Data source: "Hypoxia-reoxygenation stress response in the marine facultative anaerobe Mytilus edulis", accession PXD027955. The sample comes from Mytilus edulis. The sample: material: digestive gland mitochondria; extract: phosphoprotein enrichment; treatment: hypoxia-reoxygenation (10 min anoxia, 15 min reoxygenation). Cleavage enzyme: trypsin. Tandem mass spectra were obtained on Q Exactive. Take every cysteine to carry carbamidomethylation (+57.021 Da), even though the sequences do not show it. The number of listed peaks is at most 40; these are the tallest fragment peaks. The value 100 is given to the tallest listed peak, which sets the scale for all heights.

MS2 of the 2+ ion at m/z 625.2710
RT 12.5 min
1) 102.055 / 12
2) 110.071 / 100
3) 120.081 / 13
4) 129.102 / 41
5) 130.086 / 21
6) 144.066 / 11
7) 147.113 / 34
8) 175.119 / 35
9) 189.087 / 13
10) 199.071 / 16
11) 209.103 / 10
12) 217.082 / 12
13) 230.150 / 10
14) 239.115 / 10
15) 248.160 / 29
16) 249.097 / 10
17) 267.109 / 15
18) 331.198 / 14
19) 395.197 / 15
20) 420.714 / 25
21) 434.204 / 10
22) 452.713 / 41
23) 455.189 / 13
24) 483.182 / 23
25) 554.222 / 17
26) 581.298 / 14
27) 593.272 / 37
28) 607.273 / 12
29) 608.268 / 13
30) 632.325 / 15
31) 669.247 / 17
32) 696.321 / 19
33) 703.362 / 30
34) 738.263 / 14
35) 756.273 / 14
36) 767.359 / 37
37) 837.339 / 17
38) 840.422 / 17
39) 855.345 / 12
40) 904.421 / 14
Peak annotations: 102.055 is E immonium, 110.071 is H immonium, 129.102 is y1-H2O, 130.086 is y1-NH3, 147.113 is y1, 189.087 is a2, 199.071 is b2-H2O, 209.103 is internal-HA, 217.082 is b2, 230.150 is y2-H2O, 239.115 is internal-EH-CO, 248.160 is y2, 249.097 is internal-EH-H2O, 267.109 is internal-EH, 331.198 is y3-CH4SO, 395.197 is y3, 420.714 is y8-CH4SO²⁺, 452.713 is y8²⁺, 455.189 is a4, 483.182 is b4, 554.222 is b5, 581.298 is y5, 593.272 is precursor-CH4SO²⁺, 632.325 is y6-CH4SO, 669.247 is b6, 696.321 is y6, 703.362 is y7-CH4SO, 738.263 is b7-H2O, 756.273 is b7, 767.359 is y7, 837.339 is b8-H2O, 840.422 is y8-CH4SO, 855.345 is b8, 904.421 is y8
What it could be:
#1 DTEHADSVM[Oxidation]TK, 99%
Modifications: oxidation on M9
Theoretical neutral mass: 1248.5292 Da
Mass error: -1.4 ppm
Share of listed intensity explained: 89%
Cleavages seen: 9 of 10
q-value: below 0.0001
Observed mass: 1248.527 Da
Order not fixed by the main ion series: D1-T2